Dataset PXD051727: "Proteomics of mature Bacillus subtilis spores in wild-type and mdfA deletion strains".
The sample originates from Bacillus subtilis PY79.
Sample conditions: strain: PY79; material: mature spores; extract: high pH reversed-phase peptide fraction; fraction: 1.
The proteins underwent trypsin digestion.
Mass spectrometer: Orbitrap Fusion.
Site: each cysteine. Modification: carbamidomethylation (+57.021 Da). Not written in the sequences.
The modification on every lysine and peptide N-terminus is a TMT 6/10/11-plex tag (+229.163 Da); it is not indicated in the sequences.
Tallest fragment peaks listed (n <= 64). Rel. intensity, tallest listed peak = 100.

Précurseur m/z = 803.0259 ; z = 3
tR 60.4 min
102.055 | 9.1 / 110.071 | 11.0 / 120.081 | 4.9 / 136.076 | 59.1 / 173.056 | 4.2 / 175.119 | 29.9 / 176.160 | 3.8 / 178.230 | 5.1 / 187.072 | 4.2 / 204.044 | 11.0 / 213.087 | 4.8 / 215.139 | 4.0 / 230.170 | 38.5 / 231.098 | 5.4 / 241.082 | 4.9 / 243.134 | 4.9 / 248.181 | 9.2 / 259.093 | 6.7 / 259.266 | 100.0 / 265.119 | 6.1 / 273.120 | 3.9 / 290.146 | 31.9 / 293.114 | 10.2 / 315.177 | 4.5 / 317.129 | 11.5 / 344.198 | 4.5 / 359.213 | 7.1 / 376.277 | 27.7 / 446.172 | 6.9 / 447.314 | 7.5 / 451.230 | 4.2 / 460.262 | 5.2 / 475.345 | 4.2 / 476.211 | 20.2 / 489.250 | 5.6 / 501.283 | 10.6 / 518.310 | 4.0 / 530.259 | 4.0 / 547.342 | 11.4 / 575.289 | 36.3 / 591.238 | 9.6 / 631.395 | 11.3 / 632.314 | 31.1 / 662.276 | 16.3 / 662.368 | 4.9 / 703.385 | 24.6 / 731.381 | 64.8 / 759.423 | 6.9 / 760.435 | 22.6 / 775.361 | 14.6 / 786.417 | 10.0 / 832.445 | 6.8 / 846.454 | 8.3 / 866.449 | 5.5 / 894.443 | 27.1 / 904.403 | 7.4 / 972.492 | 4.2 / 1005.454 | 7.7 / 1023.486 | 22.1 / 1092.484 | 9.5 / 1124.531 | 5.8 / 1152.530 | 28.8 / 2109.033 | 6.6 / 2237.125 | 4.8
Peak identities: 102.055: immonium E | 136.076: immonium Y | 173.056: internal DG | 175.119: y1 | 187.072: internal AD | 213.087: internal TE-H2O | 215.139: internal EL-CO | 230.170: cleaved tag | 231.098: internal TE | 241.082: internal EE-H2O | 243.134: internal EL | 259.093: internal EE | 265.119: internal YE-CO | 273.120: y2-NH3 | 290.146: y2 | 293.114: internal YE | 359.213: b1 | 460.262: b2 | 476.211: y4 | 575.289: b3 | 591.238: y5 | 632.314: b4 | 662.276: y6 | 703.385: a5 | 731.381: b5 | 775.361: y7 | 866.449: a6 | 894.443: b6 | 904.403: y8 | 1005.454: y9 | 1023.486: b7 | 1092.484: y10 | 1124.531: a8 | 1152.530: b8
Top candidate: ETDGVYEEYSTELADADDR 0.99
Theoretical neutral mass: 2406.0550 Da | Error: +0.4 ppm | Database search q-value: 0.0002 | Observed mass: 2406.056 Da | Residues the ladder does not order: A16-D17